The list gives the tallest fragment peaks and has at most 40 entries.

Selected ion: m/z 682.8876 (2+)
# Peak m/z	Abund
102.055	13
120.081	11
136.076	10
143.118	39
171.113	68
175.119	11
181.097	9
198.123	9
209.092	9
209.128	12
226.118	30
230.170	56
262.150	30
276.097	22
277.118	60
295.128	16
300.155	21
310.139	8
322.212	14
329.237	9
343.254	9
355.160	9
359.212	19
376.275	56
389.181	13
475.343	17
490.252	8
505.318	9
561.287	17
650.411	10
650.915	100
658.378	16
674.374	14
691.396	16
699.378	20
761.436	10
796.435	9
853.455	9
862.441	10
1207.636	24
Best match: [+229.1629]-EMAIWEK[+229.1629]
Confidence in the match: 0.99
Other candidates: -
Mods: a TMT 6/10/11-plex tag on the N-terminus and a TMT 6/10/11-plex tag on K7
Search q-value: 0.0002
Protein: ABC transporter substrate-binding protein (DQK91_15525, A0A6P1ZGX9)
Location: 157-163
Protein's organism: Oceanidesulfovibrio marinus
Order not shown by the fragments: none
Peaks accounted for:
ion	m/z
imm(E)	102.06
cleaved tag	230.17
b1	359.21
y1	376.28
b2	490.25
y2	505.32
b3	561.29
b4	674.37
y3	691.40

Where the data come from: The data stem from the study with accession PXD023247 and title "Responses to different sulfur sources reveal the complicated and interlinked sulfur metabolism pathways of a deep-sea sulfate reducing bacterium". The sample material stems from Oceanidesulfovibrio marinus. Sample details: run type: fraction series; strain: CS1; material: cells. The digestion used trypsin. Acquired on Q Exactive Plus with HCD.